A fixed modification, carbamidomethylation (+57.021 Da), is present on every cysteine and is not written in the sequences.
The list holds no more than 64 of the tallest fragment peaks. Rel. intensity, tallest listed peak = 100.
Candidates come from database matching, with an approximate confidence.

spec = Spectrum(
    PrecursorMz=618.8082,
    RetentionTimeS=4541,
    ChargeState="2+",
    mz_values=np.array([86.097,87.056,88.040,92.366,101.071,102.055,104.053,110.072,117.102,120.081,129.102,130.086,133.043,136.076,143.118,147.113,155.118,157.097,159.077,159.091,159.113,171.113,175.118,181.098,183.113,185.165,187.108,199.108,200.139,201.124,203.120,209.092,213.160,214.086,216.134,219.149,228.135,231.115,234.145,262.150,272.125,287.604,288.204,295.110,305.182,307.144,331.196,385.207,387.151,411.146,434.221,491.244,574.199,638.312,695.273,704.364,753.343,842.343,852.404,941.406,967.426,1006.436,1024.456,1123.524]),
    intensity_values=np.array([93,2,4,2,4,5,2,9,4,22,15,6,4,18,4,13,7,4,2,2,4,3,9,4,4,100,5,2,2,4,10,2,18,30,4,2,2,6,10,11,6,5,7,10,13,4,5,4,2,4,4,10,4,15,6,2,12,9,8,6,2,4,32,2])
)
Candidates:
- LVGDVDFGEASK: 99%
PTMs: none; Elemental formula: C54H85N13O20; Theoretical neutral mass: 1235.6034 Da; Backbone bonds with an ion: 11 of 11; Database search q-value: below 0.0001
Peak assignments:
* 185.165 = a_2
* 86.097 = imm. L/I
* 1024.456 = y_10
* 120.081 = imm. F
* 213.160 = b_2
* 638.312 = y_6
* 129.102 = y_1-18
* 305.182 = y_3
* 147.113 = y_1
* 753.343 = y_7
* 491.244 = y_5
* 234.145 = y_2
* 852.404 = y_8
* 130.086 = y_1-17
* 272.125 = VGD internal
* 102.055 = imm. E
* 157.097 = VG internal
* 434.221 = y_4
* 1006.436 = y_10-18
* 385.207 = b_4
* 216.134 = y_2-18
* 88.040 = imm. D
* 967.426 = y_9
* 387.151 = GDVD internal
* 159.077 = AS internal
* 1123.524 = y_11

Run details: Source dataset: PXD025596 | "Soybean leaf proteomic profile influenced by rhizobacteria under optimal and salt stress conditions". Taxon: Glycine max. Sample details: material: leaf; setting: growth chamber, vermiculite; time: 28 days after planting. Cleavage enzyme: trypsin. Analysis was carried out on Q Exactive HF.